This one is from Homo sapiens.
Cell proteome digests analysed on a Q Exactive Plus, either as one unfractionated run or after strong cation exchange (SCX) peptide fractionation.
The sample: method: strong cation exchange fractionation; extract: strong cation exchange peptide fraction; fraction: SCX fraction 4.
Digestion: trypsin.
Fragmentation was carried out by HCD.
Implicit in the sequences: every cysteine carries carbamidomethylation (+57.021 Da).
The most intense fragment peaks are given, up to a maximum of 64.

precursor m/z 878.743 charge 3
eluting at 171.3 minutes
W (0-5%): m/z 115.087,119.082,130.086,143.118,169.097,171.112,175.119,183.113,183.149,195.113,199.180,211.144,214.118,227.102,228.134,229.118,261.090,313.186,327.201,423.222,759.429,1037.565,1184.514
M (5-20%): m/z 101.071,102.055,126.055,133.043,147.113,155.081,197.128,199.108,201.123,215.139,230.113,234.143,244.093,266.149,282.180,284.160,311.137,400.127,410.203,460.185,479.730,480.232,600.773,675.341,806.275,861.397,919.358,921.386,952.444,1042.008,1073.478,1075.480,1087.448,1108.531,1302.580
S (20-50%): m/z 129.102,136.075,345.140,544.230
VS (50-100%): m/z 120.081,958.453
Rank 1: QQCMEELVSLITQDPPLDMEEK at M+1 90%
Chemical formula: C110H181N27O41S3; Share of listed intensity explained: 45%; Protein: Serine/threonine-protein phosphatase 6 regulatory subunit 2 (PPP6R2, O75170); Taxon: Homo sapiens; Measured neutral mass: 2633.207 Da (M+1 peak); Residues the ladder does not order: Q1-E6, V8-I11, T12-Q13, P16-E21
Annotation:
mz,ion
147.113,y1+
861.397,y7+
958.453,y8+
479.730,y8++
1073.478,y9+
1302.580,y11+
806.275,b6+
919.358,b7+
129.102,y1-H2O+
130.086,y1-NH3+
1184.514,y10-NH3+
400.127,b3-NH3+
1087.448,b9-H2O+
101.071,a1+
345.140,int TQD
423.222,int DPPL
102.055,E immonium
133.043,C(cam) immonium
480.232,y8++ iso1